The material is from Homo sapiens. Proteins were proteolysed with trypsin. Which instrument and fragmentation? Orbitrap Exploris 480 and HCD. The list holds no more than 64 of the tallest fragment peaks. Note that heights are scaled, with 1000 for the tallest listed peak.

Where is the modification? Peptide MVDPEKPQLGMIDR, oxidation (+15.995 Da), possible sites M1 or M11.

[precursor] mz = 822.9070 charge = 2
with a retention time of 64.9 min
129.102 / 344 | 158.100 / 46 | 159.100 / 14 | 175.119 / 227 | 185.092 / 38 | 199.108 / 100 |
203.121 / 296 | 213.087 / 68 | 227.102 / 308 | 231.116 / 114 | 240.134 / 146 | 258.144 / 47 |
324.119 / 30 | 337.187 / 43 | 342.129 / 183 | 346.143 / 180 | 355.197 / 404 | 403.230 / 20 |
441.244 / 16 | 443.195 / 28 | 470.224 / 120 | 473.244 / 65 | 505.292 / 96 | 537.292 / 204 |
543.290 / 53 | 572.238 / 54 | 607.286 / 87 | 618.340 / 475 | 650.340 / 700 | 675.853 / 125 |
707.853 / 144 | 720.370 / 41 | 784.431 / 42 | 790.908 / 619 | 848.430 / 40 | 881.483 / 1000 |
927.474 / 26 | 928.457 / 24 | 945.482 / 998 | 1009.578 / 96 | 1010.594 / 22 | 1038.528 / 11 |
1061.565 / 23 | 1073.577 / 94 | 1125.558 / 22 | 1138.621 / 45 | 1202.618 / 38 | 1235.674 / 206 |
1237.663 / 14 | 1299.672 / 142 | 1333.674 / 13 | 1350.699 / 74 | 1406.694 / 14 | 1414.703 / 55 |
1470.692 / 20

The assignment to M11 agrees with y9++ at 537.292, y11++ at 650.340 and y8 at 945.482, while the assignment to M1 does not. So it is M11: MVDPEKPQLGM(ox)IDR.

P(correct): 99%
Marked peaks: y1 at 175.12; internal-DP-CO at 185.09; internal-PE-CO at 199.11; a2 at 203.12; internal-DP at 213.09; internal-PE at 227.10; b2 at 231.12; internal-EK-H2O at 240.13; internal-EK at 258.14; internal-DPE-H2O at 324.12; internal-PEK-H2O at 337.19; internal-DPE at 342.13; b3 at 346.14; internal-PEK at 355.20; y3 at 403.23; y8-CH4SO++ at 441.24; b4 at 443.20; internal-DPEK at 470.22; y8++ at 473.24; y9-CH4SO++ at 505.29; y9++ at 537.29; y5-CH4SO at 543.29; b5 at 572.24; y5 at 607.29; y11-CH4SO++ at 618.34; y11++ at 650.34; y12-CH4SO++ at 675.85; y12++ at 707.85; y6 at 720.37; y7-CH4SO at 784.43; parent-CH4SO++ at 790.91; y7 at 848.43; y8-CH4SO at 881.48; y8-H2O at 927.47; y8-NH3 at 928.46; y8 at 945.48; y9-CH4SO at 1009.58; b9 at 1038.53; y9 at 1073.58; y10-CH4SO at 1138.62; y10 at 1202.62; y11-CH4SO at 1235.67; y11 at 1299.67; y12-CH4SO at 1350.70; b13-CH4SO at 1406.69; y12 at 1414.70; b13 at 1470.69